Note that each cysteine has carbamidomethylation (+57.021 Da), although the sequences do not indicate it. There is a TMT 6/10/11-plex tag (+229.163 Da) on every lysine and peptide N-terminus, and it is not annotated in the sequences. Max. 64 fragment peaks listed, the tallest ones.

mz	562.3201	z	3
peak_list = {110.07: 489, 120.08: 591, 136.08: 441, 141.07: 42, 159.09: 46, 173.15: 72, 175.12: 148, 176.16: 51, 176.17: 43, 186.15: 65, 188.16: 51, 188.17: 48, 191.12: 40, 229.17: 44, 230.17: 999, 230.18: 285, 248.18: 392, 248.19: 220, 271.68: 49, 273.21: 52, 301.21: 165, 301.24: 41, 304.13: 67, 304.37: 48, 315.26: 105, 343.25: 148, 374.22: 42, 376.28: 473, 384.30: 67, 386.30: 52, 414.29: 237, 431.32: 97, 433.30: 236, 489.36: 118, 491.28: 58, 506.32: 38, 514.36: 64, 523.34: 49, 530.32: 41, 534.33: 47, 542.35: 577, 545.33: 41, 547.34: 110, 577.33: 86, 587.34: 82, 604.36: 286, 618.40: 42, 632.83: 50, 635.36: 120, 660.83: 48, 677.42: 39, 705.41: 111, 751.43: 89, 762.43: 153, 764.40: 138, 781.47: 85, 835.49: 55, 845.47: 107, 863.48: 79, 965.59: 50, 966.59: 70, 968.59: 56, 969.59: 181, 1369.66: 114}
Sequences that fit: {"ALQYGTAFGNGK": "very high, 99%"}
PTMs: only the fixed ones | Precursor mass error: +2.1 ppm | Matched intensity: 55% | Bonds covered: 11 of 11 | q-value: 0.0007 | Taxon: Homo sapiens
Assigned peaks:
| m/z | ion |
|---|---|
| 120.08 | immonium F |
| 136.08 | immonium Y |
| 230.17 | tag ion |
| 273.21 | a1 |
| 301.21 | b1 |
| 376.28 | y1 |
| 386.30 | a2 |
| 414.29 | b2 |
| 433.30 | y2 |
| 514.36 | a3 |
| 530.32 | y3-NH3 |
| 542.35 | b3 |
| 547.34 | y3 |
| 587.34 | y4-NH3 |
| 604.36 | y4 |
| 677.42 | a4 |
| 705.41 | b4 |
| 751.43 | y5 |
| 762.43 | b5 |
| 835.49 | a6 |
| 845.47 | b6-H2O |
| 863.48 | b6 |

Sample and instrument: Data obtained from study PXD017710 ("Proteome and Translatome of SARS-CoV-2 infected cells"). In terms of species, the sample is from Homo sapiens. Experimental condition: run type: fraction series; material: cells; fraction: 6. Enzyme: trypsin. Run on Q Exactive HF, fragmented with HCD.